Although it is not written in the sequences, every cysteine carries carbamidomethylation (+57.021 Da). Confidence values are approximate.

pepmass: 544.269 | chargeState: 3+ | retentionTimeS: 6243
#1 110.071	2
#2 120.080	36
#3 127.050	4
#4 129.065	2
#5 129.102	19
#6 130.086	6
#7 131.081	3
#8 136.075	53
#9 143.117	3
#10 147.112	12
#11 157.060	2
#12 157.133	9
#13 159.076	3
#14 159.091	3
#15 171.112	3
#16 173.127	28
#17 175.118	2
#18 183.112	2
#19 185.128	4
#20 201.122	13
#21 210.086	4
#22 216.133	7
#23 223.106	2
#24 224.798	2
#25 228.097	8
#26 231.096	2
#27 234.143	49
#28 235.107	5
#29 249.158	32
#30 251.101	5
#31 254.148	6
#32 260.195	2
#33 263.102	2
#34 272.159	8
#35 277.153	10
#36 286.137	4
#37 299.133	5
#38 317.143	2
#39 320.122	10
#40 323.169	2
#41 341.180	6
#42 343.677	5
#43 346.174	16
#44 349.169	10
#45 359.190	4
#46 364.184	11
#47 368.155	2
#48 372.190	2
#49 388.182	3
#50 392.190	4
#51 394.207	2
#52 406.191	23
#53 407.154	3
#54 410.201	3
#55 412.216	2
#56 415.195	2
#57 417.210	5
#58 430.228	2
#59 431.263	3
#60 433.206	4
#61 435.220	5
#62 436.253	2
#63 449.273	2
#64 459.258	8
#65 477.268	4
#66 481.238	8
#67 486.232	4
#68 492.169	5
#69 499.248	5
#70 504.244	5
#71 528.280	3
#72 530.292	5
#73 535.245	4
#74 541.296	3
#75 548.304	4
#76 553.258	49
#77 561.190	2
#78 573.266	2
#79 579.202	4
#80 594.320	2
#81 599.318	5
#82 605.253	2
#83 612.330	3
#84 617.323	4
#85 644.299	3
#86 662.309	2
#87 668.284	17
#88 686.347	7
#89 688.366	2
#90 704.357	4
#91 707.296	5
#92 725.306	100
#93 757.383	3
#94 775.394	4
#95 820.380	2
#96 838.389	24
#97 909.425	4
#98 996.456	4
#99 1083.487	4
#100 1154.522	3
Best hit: LYSIASSAIGDFGDSK - 99%
Mods: none; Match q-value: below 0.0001; Residues the ladder does not order: L1-Y2
Assigned peaks:
- F immonium, 120.080
- y1-H2O+, 129.102
- y1-NH3+, 130.086
- int(AS-CO), 131.081
- Y immonium, 136.075
- int(IG-CO), 143.117
- y1+, 147.112
- int(IA-CO), 157.133
- int(AS), 159.076
- int(IG), 171.112
- int(SI-CO), 173.127
- int(SI-H2O), 183.112
- int(IA), 185.128
- int(SI), 201.122
- y2-H2O+, 216.133
- int(YS-CO), 223.106
- y2+, 234.143
- int(DF-CO), 235.107
- a2+, 249.158
- int(YS), 251.101
- int(SIA-H2O), 254.148
- int(DF), 263.102
- int(SIA), 272.159
- b2+, 277.153
- int(IGD), 286.137
- int(ASSA), 317.143
- int(GDF), 320.122
- b3-H2O+, 346.174
- y3+, 349.169
- int(SIAS), 359.190
- b3+, 364.184
- y4-H2O+, 388.182
- y4+, 406.191
- int(FGDS), 407.154
- int(IGDF), 433.206
- int(YSIA), 435.220
- a4+, 449.273
- b4-H2O+, 459.258
- b4+, 477.268
- b5-H2O+, 530.292
- y5-H2O+, 535.245
- b5+, 548.304
- y5+, 553.258
- b6-H2O+, 617.323
- y6+, 668.284
- b7-H2O+, 704.357
- y7-H2O+, 707.296
- y7+, 725.306
- b8-H2O+, 775.394
- y8-H2O+, 820.380
- y8+, 838.389
- y9+, 909.425
- y10+, 996.456
- y11+, 1083.487
- y12+, 1154.522

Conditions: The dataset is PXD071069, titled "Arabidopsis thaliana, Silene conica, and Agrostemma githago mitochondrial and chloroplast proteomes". Sample conditions: organism: Arabidopsis thaliana; strain: Col-0; material: purified chloroplasts from rosette leaves; time: about 9 weeks after sowing; medium: potting mix, short day (10 h light); extract: PreOmics iST lysis, S-trap tryptic digest. Digest: trypsin. Instrument = Q Exactive HF; fragmentation = HCD.